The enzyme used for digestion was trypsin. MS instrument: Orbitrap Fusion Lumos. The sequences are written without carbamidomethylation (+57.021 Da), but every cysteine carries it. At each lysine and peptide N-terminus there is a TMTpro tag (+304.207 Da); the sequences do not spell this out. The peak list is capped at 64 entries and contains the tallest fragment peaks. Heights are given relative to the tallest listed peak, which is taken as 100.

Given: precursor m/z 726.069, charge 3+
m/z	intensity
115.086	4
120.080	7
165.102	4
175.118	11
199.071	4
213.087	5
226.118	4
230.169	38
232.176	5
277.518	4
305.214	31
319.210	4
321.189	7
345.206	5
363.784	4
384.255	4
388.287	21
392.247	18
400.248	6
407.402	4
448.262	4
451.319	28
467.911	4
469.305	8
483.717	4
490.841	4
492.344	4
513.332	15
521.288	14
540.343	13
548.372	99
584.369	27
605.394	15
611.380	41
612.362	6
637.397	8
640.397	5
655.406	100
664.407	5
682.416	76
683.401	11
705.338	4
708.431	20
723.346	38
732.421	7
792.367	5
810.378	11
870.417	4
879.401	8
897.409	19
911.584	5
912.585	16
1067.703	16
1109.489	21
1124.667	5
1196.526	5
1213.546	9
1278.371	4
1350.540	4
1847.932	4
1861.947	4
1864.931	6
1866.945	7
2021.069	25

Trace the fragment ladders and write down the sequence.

The precursor sits at m/z 726.069 with charge 3+, so the neutral mass is 2175.185 Da.

y-ion series, C-terminus onward, starting at 19.018 (water plus a proton):
y1 451.319: +432.301 = K(+304.21)
y2 548.372: +97.053 = P
y4 1067.703: +519.331 = maybe K(+304.21) + S; order not shown
From the final y ion to the whole peptide (MH+): 1108.49 = a gap that this step does not resolve

b ladder from the N-terminus, baseline proton = 1.007:
b1 392.247: +391.240 = S with the terminal +304.21
b2 521.288: +129.041 = E
b4 723.346: +202.058 = maybe A + M, or D + S; order not shown
b5 810.378: +87.032 = S
b6 897.409: +87.031 = S
b8 1109.489: +212.080 = maybe D + P; order not shown
b9 1196.526: +87.037 = S
The whole peptide (MH+ - H2O) lies 961.66 above the last b ion, matching a gap that this step does not resolve

The complement of y 548.372 lies 432.30 from b 1196.526: K(+304.21)

These singly charged ions give only part of the sequence: SE<gap 202.058>SS<gap 212.080>SKPK.

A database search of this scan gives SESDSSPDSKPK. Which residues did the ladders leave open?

SD accounts for the 202.058 gap (calc. 202.059).
PD accounts for the 212.080 gap (calc. 212.080).
Total: 2175.184 Da calculated, 2175.185 Da from the precursor.

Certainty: 0.99
Matched peaks:
451.319 y1
548.372 y2
490.841 y3^2
1067.703 y4
640.397 y6^2
392.247 b1
521.288 b2
723.346 b4
810.378 b5
897.409 b6
1109.489 b8
1196.526 b9
705.338 b4-18
792.367 b5-18
879.401 b6-18
732.421 int PDSK
305.214 tag ion